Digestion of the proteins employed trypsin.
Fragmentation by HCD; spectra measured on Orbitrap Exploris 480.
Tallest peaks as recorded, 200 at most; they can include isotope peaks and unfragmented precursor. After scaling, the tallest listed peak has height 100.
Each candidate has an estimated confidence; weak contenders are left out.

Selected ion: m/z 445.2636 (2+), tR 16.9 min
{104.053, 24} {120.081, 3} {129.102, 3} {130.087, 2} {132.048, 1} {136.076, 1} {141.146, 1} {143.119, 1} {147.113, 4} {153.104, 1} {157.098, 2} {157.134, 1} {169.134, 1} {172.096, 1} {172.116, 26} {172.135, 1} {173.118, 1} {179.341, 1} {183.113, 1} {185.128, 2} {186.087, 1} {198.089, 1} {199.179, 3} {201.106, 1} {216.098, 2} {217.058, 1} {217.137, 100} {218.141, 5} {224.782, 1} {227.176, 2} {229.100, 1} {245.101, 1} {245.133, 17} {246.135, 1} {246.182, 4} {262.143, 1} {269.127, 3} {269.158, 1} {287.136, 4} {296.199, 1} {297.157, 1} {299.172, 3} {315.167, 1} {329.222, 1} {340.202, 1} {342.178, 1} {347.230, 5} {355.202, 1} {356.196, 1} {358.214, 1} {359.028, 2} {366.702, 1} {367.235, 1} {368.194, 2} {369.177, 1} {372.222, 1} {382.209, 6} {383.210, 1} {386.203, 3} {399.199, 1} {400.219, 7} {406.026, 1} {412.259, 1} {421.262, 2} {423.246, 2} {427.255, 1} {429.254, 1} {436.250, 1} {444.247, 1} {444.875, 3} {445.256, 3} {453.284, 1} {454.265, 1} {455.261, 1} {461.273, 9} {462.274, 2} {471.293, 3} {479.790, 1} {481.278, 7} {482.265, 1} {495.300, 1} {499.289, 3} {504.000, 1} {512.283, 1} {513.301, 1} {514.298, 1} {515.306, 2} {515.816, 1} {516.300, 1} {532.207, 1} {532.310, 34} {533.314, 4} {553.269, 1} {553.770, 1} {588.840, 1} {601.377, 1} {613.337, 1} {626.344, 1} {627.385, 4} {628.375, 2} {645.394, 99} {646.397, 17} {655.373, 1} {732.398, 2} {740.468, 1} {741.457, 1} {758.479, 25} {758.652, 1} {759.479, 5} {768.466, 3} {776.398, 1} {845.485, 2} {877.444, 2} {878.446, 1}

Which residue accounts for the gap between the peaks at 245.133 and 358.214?
The two peaks differ by 113.081; this matches leucine or isoleucine (L/I), residue mass 113.084.

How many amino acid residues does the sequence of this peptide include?
The peptide has 8 residues.

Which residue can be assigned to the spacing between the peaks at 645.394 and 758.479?
Difference 113.085, in line with leucine or isoleucine (L/I) (residue mass 113.084).

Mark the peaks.
Imm-M (104.053); y_1-H2O (129.102); y_1-NH3 (130.087); y_1 (147.113); internal-IA-CO (157.134); internal-IA (185.128); internal-AN (186.087); internal-NT-H2O (198.089); internal-II-CO (199.179); internal-NT (216.098); a_2 (217.137); a_2 iso1 (218.141); internal-II (227.176); b_2 (245.133); b_2 iso1 (246.135); y_2 (246.182); internal-ANT-H2O (269.127); internal-ANT (287.136); internal-NTV-H2O (297.157); internal-IAN (299.172); internal-NTV (315.167); y_3-H2O (329.222); y_3 (347.230); b_3 (358.214); internal-ANTV (386.203); internal-IANT (400.219); internal-IIAN (412.259); b_4 (429.254); y_4 (461.273); y_4 iso1 (462.274); y_5-H2O (514.298); y_5 (532.310); y_5 iso1 (533.314); y_6-H2O (627.385); y_6-NH3 (628.375); y_6 (645.394); y_6 iso1 (646.397); y_7-H2O (740.468); y_7-NH3 (741.457); y_7 (758.479); y_7 iso1 (759.479)

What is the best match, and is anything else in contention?
  MIIANTVK (confidence 0.99)